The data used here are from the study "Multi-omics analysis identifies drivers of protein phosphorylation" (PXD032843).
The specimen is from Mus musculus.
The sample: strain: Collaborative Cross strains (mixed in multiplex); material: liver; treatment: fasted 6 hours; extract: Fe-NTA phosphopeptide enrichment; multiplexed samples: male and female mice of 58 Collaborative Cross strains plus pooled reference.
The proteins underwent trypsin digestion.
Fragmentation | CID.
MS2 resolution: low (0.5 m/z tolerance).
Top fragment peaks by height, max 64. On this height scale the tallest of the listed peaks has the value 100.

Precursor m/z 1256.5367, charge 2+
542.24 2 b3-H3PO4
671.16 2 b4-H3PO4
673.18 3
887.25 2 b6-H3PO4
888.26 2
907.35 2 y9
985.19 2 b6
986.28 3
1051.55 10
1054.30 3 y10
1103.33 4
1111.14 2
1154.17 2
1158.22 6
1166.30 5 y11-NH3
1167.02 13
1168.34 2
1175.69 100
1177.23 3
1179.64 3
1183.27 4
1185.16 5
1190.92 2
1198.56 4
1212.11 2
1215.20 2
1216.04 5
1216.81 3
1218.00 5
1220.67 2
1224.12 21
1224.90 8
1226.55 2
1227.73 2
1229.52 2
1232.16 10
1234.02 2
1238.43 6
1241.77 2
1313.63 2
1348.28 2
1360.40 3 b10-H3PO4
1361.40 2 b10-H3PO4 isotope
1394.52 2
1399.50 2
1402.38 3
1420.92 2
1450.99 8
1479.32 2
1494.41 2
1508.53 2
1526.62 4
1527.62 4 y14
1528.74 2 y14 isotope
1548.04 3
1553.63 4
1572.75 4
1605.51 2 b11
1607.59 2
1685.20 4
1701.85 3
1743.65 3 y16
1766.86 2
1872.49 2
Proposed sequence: [+229.1629]-GWS[+79.9663]ESEQSEEFGGGIATM[+15.9949]ER
Certainty: 85%
Chemical formula: C99[13C]4H156N26[15N]O42PS | Bonds covered: 4 of 19 | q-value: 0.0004 | Source protein: LIM domain and actin-binding protein 1 (Lima1, Q9ERG0) | Protein positions: 613-632 | Taxon: Mus musculus